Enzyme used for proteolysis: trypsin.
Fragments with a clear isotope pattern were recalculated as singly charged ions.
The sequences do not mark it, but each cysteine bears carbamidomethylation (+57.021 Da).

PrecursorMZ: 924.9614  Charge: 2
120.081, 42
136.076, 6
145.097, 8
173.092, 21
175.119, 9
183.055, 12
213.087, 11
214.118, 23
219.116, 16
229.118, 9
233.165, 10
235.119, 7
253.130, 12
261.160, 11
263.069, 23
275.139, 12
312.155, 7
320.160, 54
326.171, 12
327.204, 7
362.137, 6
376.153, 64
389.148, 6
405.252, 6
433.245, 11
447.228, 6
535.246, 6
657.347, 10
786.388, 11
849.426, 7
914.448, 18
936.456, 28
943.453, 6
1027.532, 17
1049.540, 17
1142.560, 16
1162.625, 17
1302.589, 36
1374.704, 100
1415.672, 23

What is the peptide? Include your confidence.
- IDM(+15.99)VPDLLSSNLCSLR [almost certain]

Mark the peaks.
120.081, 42 ?
136.076, 6 ?
145.097, 8 ?
173.092, 21 ?
175.119, 9 y1
183.055, 12 ?
213.087, 11 ?
214.118, 23 ?
219.116, 16 ?
229.118, 9 b2
233.165, 10 ?
235.119, 7 ?
253.130, 12 ?
261.160, 11 ?
263.069, 23 ?
275.139, 12 ?
312.155, 7 b3-CH4SO
320.160, 54 ?
326.171, 12 internal-PDL
327.204, 7 ?
362.137, 6 internal-DM(+15.99)V
376.153, 64 b3
389.148, 6 ?
405.252, 6 ?
433.245, 11 ?
447.228, 6 ?
535.246, 6 ?
657.347, 10 ?
786.388, 11 ?
849.426, 7 y7
914.448, 18 ?
936.456, 28 y8
943.453, 6 ?
1027.532, 17 ?
1049.540, 17 y9
1142.560, 16 ?
1162.625, 17 y10
1302.589, 36 ?
1374.704, 100 y12
1415.672, 23 ?

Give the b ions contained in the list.
b2 and b3.

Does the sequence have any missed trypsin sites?
No missed cleavages.